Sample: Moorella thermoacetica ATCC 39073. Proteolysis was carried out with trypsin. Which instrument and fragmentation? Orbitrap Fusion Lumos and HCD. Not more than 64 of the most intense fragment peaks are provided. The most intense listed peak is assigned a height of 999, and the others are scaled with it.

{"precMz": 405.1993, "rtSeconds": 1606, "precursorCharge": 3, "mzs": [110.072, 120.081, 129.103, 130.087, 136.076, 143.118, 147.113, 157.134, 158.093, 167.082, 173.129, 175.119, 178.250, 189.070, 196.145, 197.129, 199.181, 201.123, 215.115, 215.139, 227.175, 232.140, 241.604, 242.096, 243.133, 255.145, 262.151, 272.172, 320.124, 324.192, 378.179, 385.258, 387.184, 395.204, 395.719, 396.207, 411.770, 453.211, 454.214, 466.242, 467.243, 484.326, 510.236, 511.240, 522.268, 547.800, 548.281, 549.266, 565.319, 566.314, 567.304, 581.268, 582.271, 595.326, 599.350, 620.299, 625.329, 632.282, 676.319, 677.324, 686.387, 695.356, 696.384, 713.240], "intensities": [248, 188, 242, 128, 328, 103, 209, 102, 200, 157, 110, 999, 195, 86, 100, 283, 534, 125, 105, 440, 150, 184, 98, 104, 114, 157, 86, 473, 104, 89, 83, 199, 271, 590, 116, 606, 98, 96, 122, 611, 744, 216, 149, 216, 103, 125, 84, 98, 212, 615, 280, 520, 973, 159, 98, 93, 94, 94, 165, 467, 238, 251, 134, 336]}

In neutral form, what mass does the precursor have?
The value is 1212.576 Da, the product of (m/z − 1.00728) and 3.

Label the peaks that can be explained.
  175.119 y1
  272.172 y2
  385.258 y3
  484.326 y4
  599.350 y5
  686.387 y6
  158.093 y1-NH3
  255.145 y2-NH3
  242.096 b2-H2O
  713.240 b6-NH3
  511.240 b9-H2O^2
  110.072 imm H

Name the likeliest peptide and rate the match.
QMMHSDVLPR
Confidence: confident
Runners-up: n/a